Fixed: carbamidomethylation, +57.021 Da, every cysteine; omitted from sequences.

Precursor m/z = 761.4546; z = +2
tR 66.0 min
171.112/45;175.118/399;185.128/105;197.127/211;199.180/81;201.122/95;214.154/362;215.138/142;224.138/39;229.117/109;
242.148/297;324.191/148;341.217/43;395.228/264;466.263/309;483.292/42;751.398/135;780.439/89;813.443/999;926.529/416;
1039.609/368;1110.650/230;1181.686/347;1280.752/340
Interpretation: QLVAALLPEAELVR
Confidence: 50%
Not ruled out: QIVAALLPEAELVR (prob. 50%)
The I/L forms fit the peaks equally well.
Measured neutral mass: 1520.895 Da
Labelled peaks for the first candidate: 171.112 int VA; 175.118 y1+; 185.128 int AL; 214.154 a2+; 224.138 b2-H2O+; 242.148 b2+; 324.191 b3-NH3+; 341.217 b3+; 395.228 b4-NH3+; 466.263 b5-NH3+; 483.292 b5+; 813.443 y7+; 926.529 y8+; 1039.609 y9+; 1110.650 y10+; 1181.686 y11+; 1280.752 y12+

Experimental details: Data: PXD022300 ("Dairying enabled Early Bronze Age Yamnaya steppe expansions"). Recorded for this sample: organism: Homo sapiens; material: dental calculus (ancient). The digestion used trypsin. Instrument = Q Exactive HF.